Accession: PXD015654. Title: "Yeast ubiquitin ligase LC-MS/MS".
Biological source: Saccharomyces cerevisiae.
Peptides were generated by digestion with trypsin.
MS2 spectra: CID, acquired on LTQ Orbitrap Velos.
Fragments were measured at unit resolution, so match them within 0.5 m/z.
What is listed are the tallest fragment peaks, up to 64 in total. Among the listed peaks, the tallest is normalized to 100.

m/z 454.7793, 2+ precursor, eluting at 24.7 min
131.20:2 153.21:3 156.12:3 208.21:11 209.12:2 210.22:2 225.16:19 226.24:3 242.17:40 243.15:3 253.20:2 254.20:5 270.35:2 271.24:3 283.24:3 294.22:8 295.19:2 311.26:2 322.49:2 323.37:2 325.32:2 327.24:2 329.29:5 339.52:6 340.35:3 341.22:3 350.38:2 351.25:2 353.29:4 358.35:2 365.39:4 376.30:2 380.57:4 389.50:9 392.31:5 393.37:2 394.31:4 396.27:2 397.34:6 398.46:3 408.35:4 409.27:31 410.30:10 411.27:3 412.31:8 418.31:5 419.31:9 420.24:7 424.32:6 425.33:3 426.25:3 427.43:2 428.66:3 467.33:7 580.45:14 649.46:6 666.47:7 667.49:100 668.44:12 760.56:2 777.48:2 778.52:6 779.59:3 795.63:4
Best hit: LQSINVTK[Label:13C(6)] (confidence 99%)
Modifications: a heavy SILAC label on K8
Molecular formula: C33[13C]6H71N11O13
Precursor error: +0.7 ppm
Matched intensity: 54%
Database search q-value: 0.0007
From protein: Carbamoyl phosphate synthase arginine-specific small chain (CPA1, P07258)
Position in protein: 396-403
Neutral mass: 907.544 Da
Order not fixed by the main ion series: L1-Q2
Peaks accounted for:
y1+ 153.21
b2-NH3+ 225.16
b2+ 242.17
y2+ 254.20
b3-H2O+ 311.26
b3+ 329.29
y3+ 353.29
y7-H2O++ 389.50
b4-H2O+ 424.32
y4+ 467.33
y5+ 580.45
y6-H2O+ 649.46
y6+ 667.49
y6+ isotope 668.44
y7-H2O+ 777.48
y7-NH3+ 778.52
y7-NH3+ isotope 779.59